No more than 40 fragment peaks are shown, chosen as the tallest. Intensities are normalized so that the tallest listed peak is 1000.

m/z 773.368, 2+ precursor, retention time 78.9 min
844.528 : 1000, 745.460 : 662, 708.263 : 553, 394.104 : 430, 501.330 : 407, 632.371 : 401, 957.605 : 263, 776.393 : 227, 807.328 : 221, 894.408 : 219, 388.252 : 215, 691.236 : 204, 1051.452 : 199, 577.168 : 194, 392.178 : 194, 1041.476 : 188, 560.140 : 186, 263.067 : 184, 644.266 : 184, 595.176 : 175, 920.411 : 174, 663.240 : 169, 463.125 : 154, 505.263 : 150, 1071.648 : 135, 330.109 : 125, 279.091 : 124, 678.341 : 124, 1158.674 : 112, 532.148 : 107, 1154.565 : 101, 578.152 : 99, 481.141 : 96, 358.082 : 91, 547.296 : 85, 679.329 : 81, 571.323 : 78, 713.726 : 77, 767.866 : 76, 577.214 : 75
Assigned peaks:
  547.30 y4
  678.34 y5 +M
  894.41 y7 +SE
  1041.48 y8 +F
  1154.57 y9 +L
  279.09 b2 +DY
  392.18 b3 +L
  505.26 b4 +L
Best hit: DYLLFSEMLMQR 90%
Modified residues: none | Elemental formula: C69H108N16O20S2 | Matched intensity: 14% | Backbone bonds with an ion: 6 of 11 | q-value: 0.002 | Neutral mass: 1544.721 Da

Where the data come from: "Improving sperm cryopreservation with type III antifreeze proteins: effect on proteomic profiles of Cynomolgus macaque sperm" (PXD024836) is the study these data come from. The sample: organism: Macaca fascicularis; material: sperm. enzyme=trypsin. Acquisition was done on timsTOF Pro.